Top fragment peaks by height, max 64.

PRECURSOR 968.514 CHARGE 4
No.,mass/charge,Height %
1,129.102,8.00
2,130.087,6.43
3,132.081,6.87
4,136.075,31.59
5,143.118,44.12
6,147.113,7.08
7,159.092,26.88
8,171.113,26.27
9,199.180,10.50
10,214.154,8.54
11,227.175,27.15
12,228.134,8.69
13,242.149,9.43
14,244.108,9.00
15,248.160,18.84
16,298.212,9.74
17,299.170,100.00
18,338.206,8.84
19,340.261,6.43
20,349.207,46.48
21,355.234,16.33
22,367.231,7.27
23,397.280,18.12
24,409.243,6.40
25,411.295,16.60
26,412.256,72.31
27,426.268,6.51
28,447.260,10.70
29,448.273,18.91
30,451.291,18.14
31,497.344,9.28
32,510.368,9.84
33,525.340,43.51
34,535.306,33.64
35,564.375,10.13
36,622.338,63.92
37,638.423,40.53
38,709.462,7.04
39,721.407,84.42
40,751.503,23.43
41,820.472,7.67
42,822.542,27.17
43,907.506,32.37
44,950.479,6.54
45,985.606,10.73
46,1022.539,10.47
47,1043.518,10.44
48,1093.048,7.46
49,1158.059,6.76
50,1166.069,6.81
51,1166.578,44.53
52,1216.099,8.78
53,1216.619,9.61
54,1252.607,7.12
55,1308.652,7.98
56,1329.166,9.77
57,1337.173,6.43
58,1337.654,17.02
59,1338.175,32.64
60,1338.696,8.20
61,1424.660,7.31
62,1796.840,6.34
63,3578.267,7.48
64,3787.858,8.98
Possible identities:
- AVQLLILAYVIGWVFVWEK[Acetyl]GYQETDSVVSSVTTK, probability 99%
Modified residues: acetylation on K19
Cleavages seen: 25 of 33
Protein: P2X purinoceptor 4 (P2RX4, Q99571)
Protein positions: 34-67
Protein's organism: Homo sapiens
Residues the ladder does not order: A1-V2, V10-I11, G12-W13, E18-Q22, E23-T24
Ion assignments: y(1)-H2O at 129.102, y(1)-NH3 at 130.087, imm. Y at 136.075, a(2) at 143.118, y(1) at 147.113, imm. W at 159.092, b(2) at 171.113, LL-CO internal at 199.180, QL-CO internal at 214.154, LL internal at 227.175, VQ internal at 228.134, QL internal at 242.149, GW internal at 244.108, y(2) at 248.160, ILA internal at 298.212, b(3) at 299.170, LLI internal at 340.261, y(3) at 349.207, QLL internal at 355.234, LILA internal at 411.295, b(4) at 412.256, LAYV internal at 447.260, y(4) at 448.273, a(5) at 497.344, b(5) at 525.340, y(5) at 535.306, y(6) at 622.338, b(6) at 638.423, y(7) at 721.407, b(7) at 751.503, y(8) at 820.472, b(8) at 822.542, y(9) at 907.506, y(17)^2 at 950.479, b(9) at 985.606, y(10) at 1022.539, y(18)^2 at 1043.518, y(19)^2 at 1093.048, y(20)-NH3^2 at 1158.059, y(20)^2 at 1166.578, y(21)^2 at 1216.099, y(12) at 1252.607, y(23)^2 at 1337.654

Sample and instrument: The sample was prepared from Homo sapiens. The digesting enzyme was trypsin. Fragmented by HCD.